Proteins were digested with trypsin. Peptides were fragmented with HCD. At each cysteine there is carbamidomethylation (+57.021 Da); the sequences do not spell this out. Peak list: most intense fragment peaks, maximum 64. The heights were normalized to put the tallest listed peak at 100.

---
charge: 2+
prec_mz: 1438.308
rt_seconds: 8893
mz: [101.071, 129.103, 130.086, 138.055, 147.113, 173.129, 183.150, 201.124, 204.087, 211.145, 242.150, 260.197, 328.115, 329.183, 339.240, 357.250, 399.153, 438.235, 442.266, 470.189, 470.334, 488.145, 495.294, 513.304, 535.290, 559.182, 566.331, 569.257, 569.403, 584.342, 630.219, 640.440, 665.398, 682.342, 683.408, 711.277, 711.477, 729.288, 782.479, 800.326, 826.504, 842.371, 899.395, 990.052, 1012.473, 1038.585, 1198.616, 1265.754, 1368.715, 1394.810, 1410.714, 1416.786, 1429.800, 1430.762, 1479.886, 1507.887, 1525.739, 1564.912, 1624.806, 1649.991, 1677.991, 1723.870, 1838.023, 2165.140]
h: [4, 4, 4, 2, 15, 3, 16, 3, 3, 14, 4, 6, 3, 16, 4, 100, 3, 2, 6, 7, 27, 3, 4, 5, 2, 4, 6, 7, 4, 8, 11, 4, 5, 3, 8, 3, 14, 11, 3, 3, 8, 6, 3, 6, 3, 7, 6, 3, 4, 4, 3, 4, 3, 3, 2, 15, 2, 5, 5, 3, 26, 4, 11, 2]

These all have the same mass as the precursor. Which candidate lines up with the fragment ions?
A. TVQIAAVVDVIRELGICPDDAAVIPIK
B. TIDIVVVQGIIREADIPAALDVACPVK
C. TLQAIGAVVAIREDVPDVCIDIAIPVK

A, sequence TVQIAAVVDVIRELGICPDDAAVIPIK. Count the b and y ions that match: 26 for A, 3 for B and 3 for C.

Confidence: 0.99
What each peak is:
ion	m/z
imm. Q	101.071
y1-H2O	129.103
y1-NH3	130.086
y1	147.113
a2	173.129
int(IP-CO)	183.150
b2	201.124
int(IP)	211.145
int(QI)	242.150
y2	260.197
int(PDD)	328.115
b3	329.183
y3-H2O	339.240
y3	357.250
int(PDDA)	399.153
b4	442.266
int(PDDAA)	470.189
y4	470.334
int(CPDD)	488.145
b5-H2O	495.294
b5	513.304
b6-H2O	566.331
int(PDDAAV)	569.257
y5	569.403
b6	584.342
y6	640.440
b7-H2O	665.398
b7	683.408
y7	711.477
b8	782.479
y8	826.504
y18 2+	990.052
y10	1038.585
y11	1198.616
b12	1265.754
y13	1368.715
b13	1394.810
precursor-NH3 2+	1429.800
a14	1479.886
b14	1507.887
b15	1564.912
a16	1649.991
b16	1677.991
b17	1838.023
b20	2165.140